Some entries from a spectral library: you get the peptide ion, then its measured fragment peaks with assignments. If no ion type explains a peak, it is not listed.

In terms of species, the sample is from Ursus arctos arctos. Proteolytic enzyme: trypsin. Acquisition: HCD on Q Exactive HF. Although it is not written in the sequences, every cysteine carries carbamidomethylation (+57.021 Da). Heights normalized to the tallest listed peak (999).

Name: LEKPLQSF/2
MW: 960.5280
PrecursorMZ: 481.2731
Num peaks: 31
70.066 542 immonium P
84.045 192 immonium E-H2O
84.082 384 immonium K-NH3
86.097 999 immonium L/I
101.072 104 immonium Q
101.108 25 immonium K
102.056 116 immonium E
120.081 331 immonium F
166.087 330 y(1)
215.140 224 a(2)
235.108 33 y(2)-H2O
243.133 86 b(2)
253.119 205 y(2)
339.202 148 int(PLQ)
339.242 28 int(KPL)
353.220 23 b(3)-H2O
363.167 36 y(3)-H2O
371.230 22 b(3)
381.177 21 y(3)
426.234 41 int(PLQS)
450.273 46 b(4)-H2O
467.299 28 int(KPLQ)
468.288 28 b(4)
573.302 20 y(5)-H2O
574.295 48 y(5)-NH3
591.315 85 y(5)
701.402 30 y(6)-H2O
702.387 31 y(6)-NH3
709.423 18 b(6)
719.411 121 y(6)
848.457 32 y(7)
Match probability: 99%